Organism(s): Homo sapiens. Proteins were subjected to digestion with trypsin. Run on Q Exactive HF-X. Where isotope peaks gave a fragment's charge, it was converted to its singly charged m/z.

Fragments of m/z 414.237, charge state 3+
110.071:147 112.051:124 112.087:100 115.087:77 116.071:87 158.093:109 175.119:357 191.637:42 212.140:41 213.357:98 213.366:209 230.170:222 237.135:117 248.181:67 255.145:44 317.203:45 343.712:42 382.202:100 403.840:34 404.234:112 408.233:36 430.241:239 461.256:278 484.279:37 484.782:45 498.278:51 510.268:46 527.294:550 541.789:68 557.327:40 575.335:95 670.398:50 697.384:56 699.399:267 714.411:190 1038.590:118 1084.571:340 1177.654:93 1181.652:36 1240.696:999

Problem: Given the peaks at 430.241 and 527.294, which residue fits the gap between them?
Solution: Gap 97.053: proline (P), residue mass 97.053.

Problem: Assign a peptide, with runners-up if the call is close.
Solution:
- (tmt)-SSGPRPPSAR: 0.99

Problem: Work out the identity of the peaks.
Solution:
175.119: y1
430.241: y4
527.294: y5
317.203: b1
404.234: b2
461.256: b3
714.411: b5
498.278: b8 2+
158.093: y1-NH3
510.268: y5-NH3
255.145: y5-H2O 2+
697.384: b5-NH3
408.233: parent-H2O 3+
1240.696: parent
112.087: imm R-NH3
230.170: cleaved tag

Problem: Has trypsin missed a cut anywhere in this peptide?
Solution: No missed cleavages.

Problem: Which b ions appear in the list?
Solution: b1, b2, b3, b5 and b8.